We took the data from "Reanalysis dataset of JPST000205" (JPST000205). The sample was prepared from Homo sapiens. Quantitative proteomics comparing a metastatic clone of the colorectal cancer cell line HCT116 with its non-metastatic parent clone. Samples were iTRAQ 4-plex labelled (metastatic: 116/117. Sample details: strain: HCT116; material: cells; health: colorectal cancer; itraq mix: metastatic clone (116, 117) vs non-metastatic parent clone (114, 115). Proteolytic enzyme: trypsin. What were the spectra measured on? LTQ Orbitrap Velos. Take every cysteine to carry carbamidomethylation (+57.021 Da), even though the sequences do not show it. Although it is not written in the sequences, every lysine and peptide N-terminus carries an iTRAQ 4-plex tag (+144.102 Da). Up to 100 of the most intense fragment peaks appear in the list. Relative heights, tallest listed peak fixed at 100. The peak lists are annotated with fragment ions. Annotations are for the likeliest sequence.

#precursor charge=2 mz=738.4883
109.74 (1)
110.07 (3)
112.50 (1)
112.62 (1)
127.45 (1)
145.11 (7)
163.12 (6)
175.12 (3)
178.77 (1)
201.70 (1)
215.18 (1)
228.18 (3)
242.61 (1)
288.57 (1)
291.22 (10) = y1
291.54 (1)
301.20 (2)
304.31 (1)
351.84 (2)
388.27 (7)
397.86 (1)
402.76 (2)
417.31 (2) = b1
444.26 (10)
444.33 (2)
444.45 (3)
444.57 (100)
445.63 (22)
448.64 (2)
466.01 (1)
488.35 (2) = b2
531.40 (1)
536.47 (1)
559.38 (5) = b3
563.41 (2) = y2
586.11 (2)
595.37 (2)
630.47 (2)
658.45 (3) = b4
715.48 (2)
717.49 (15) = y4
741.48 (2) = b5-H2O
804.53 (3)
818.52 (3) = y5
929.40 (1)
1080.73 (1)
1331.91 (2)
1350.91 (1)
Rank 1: KAAVTPGKK, probability 99%
PTMs: only the fixed ones; Molecular formula: C56[13C]12H122N16[15N]4O15; Calculated mass: 1474.9683 Da; Error: -4.2 ppm; Share of listed intensity explained: 17%; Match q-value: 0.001; Protein match: Nucleolin (NCL, P19338); Precursor neutral mass: 1474.962 Da